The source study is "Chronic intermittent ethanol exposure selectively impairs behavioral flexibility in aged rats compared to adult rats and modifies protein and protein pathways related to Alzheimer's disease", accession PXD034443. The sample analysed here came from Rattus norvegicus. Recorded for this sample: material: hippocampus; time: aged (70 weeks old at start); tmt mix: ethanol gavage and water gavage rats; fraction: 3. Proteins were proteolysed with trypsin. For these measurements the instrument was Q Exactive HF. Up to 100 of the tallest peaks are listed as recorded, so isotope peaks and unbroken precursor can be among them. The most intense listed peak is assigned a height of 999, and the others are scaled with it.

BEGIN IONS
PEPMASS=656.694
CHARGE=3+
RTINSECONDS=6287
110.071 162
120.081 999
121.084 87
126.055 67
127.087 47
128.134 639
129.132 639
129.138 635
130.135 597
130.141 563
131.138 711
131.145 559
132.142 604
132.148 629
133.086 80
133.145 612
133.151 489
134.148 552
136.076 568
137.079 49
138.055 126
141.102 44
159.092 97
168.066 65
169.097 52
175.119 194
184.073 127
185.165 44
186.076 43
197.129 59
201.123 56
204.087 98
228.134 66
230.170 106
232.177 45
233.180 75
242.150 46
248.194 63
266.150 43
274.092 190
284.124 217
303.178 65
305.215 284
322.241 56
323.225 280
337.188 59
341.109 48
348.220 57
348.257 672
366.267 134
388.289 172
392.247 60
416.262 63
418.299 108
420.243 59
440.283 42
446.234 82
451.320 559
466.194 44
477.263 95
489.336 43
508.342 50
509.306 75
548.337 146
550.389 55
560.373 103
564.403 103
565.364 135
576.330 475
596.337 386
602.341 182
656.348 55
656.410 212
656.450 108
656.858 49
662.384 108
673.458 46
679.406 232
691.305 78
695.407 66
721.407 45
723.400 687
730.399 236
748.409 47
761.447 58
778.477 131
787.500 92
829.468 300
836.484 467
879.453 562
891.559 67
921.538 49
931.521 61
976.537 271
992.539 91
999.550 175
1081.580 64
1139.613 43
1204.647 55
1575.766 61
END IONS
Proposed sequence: (+304.21)-GFSPADIFVQWLQR 99%
Modified residues: a TMTpro tag on the N-terminus
Chemical formula: C87[13C]7H139N21[15N]2O23
Calculated mass: 1967.0590 Da
Intensity explained: 56%
Bond coverage: 11 of 13
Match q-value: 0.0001
Observed mass: 1967.060 Da
Order taken from the database: G1-F2, P4-A5
Identified fragments:
immonium F	120.08
tag reporter	131.14
tag reporter	129.13
tag reporter	128.13
tag reporter	129.14
tag reporter	132.15
tag reporter	133.15
tag reporter	132.14
tag reporter	130.14
tag reporter	130.14
b6+	879.45
tag reporter	131.15
tag reporter	134.15
tag reporter	133.15
b3+	596.34
y6+	829.47
tag ion	305.22
y7+	976.54
y5+	730.40
PAD internal	284.12
y1+	175.12
y4+	602.34
immonium W	159.09
b7+	992.54
immonium F iso1	121.08
b2+	509.31
y2+	303.18
y3+	416.26
y9+	1204.65
b8+	1139.61